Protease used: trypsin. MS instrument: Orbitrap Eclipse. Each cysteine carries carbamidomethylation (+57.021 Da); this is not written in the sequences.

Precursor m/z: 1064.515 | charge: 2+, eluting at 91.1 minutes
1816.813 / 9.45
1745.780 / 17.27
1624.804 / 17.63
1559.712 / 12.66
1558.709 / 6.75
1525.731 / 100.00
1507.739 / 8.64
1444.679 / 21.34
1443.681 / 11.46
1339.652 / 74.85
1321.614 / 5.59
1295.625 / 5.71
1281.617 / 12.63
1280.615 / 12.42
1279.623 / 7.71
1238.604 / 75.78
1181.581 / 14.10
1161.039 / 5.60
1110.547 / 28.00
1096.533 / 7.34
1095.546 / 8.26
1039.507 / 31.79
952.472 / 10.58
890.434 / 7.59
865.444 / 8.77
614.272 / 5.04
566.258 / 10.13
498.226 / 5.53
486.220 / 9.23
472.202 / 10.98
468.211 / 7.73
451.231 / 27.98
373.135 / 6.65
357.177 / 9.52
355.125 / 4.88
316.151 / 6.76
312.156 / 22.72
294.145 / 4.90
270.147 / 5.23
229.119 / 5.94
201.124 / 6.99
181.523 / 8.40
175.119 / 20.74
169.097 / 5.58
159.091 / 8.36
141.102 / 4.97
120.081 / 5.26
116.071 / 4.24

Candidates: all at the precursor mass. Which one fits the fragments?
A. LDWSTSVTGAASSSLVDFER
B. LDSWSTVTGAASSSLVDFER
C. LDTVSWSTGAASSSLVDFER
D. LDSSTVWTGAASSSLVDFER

D.

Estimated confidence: 99%
Peak assignments: y14 1525.73 | y12 1238.60 | y13 1339.65 | y9 1039.51 | y10 1110.55 | y3 451.23 | y1 175.12 | y15 1624.80 | y11 1181.58 | y8 952.47 | y4 566.26 | b5-H2O 486.22 | y7 865.44 | imm(W) 159.09 | b8 890.43 | a2 201.12 | b3 316.15 | b2 229.12 | imm(F) 120.08